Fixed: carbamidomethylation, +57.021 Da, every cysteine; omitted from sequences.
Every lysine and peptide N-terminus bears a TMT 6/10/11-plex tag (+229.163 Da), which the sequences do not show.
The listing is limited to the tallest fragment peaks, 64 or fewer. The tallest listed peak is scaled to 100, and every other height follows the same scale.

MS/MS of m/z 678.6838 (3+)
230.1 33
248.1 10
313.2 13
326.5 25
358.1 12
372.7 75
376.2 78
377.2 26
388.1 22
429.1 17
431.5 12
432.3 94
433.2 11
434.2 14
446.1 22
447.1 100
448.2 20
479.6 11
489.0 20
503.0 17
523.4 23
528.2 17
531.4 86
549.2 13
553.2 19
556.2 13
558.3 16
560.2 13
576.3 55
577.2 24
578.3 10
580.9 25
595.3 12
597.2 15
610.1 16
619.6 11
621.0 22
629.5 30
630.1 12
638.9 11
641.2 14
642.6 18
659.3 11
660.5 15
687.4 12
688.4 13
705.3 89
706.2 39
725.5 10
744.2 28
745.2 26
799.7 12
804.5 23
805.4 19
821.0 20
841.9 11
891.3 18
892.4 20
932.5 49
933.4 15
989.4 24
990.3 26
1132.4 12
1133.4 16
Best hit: QAVS[+79.9663]M[+15.9949]FLGAVEEAK - 0.99
Elemental formula: C81[13C]8H147N18[15N]2O29PS | Mass error: -0.7 ppm | Backbone bonds with an ion: 9 of 13 | Source protein: Alpha-aminoadipic semialdehyde dehydrogenase (ALDH7A1, P49419) | Taxon: Homo sapiens | Observed mass: 2033.030 Da
Peak identities: y1 (376.2), y2 (447.1), y3 (576.3), y4 (705.3), y5 (804.5), y7 (932.5), y8++ (523.4), b1 (358.1), b2 (429.1), b6 (989.4), y3-H2O (558.3), y4-H2O (687.4), b6-H3PO4 (891.3), b7-H3PO4++ (503.0), b8-H3PO4++ (531.4), b13-H2O++ (821.0), b4-H3PO4 or y9++ (597.2), y1 isotope (377.2), y2 isotope (448.2), y3 isotope (577.2), y4 isotope (706.2), y7 isotope (933.4)

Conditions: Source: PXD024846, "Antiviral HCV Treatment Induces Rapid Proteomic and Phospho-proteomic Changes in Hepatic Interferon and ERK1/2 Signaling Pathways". The analysed material came from Homo sapiens. Experimental condition: material: liver biopsy; clinical group: chronic hepatitis C virus infection; treatment: before and after direct-acting antiviral therapy mixed in TMT plex. Acquisition instrument: Orbitrap Fusion. Expect fragment mass errors of up to 0.5 m/z.